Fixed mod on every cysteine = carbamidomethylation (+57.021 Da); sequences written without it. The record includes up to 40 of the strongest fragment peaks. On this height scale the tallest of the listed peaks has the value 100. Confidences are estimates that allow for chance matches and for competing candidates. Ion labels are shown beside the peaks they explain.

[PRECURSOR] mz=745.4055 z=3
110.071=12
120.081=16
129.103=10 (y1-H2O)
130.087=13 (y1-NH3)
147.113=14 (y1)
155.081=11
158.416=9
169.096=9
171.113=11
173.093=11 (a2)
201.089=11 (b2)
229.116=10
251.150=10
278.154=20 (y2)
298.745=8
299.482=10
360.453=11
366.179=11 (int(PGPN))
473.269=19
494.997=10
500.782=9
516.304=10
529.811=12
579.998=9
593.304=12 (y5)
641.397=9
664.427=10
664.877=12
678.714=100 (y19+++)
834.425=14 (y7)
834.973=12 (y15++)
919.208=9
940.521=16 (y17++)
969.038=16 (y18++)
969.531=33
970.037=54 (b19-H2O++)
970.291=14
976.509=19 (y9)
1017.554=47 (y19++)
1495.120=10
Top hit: EAPGPNPRVQVLAAQLLSDMK (0.90)
Mods: none
Formula: C97H164N28O30S
Precursor mass error: +2.6 ppm
Explained intensity: 57%
Bond coverage: 9 of 20
Protein match: MTOR-associated protein MEAK7 (MEAK7, Q6P9B6)
Order not shown by the fragments: E1-A2, P5-N6, P7-L12, Q15-L16, L17-D19

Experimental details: In terms of species, the sample is from Homo sapiens. The proteins had been digested by trypsin. Method used for fragmentation: HCD.